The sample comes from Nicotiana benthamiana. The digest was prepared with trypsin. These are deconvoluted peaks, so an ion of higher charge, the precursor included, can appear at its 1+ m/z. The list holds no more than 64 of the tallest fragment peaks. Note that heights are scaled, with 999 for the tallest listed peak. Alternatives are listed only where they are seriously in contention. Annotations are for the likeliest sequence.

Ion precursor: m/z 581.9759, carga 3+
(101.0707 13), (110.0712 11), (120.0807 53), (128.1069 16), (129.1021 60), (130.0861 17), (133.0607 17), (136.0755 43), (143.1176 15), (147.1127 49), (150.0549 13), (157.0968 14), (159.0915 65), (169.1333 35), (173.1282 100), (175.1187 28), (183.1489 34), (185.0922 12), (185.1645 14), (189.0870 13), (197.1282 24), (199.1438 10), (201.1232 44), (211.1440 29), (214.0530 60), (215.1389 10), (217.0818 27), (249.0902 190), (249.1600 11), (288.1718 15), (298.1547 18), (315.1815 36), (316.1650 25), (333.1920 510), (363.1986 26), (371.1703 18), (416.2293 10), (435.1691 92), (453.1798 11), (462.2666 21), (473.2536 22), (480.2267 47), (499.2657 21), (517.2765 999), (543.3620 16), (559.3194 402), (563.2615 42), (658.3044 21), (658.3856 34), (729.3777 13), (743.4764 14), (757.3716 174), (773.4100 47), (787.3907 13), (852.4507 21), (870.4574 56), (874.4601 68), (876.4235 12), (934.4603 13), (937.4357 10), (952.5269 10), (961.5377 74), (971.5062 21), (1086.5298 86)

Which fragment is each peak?
y(1) +R at 175.1187 | y(3) +TS at 363.1986 | y(4) +V at 462.2666 | y(5) +P at 559.3194 | y(6) +V at 658.3856 | y(7) +D at 773.4100 | y(8) +T at 874.4601 | b(6) at 658.3044 | b(7) +V at 757.3716 | b(8) +I at 870.4574 | b(9) +T at 971.5062 | b(10) +D at 1086.5298 | b(8)-H2O at 852.4507 | a(7) at 729.3777

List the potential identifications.
#1 KLEDN[+0.9840]GVITDVPVTSR	90%

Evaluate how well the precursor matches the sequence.
The calculated value is m/z 581.9756, and the resulting error is +0.5 ppm.